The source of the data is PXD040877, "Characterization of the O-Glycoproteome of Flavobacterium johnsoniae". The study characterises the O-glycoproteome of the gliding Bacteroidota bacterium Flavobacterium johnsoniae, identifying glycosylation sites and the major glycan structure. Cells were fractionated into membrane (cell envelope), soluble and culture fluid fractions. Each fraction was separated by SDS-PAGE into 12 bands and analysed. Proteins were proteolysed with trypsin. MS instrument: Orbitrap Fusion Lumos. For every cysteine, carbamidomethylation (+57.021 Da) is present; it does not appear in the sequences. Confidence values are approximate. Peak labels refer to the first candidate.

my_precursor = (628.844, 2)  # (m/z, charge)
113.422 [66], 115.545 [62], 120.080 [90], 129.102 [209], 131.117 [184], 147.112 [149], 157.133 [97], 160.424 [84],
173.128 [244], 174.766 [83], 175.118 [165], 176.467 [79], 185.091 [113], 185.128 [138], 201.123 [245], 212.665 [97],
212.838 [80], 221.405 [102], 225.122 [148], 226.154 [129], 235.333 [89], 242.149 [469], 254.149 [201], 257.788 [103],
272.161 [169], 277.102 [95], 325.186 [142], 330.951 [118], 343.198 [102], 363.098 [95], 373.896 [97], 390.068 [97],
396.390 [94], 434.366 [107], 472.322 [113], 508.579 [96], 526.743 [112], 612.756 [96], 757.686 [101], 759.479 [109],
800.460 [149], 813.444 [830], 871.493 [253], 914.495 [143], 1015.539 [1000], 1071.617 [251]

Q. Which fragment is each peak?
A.
y1+	175.118
b2-NH3+	225.122
b2+	242.149
b3-H2O+	325.186
b3+	343.198
y4+	472.322
y7+	813.444
y8+	914.495
y9+	1015.539

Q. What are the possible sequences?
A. LQTTPEDIIAR
Chance of being right: 0.99
Looks chimeric with: IASLAQNNLLAK/2 at m/z 628.37, with y1+ 147.112, b2+ 185.128, b3+ 272.161, y7+ 800.460, y8+ 871.493, y10+ 1071.617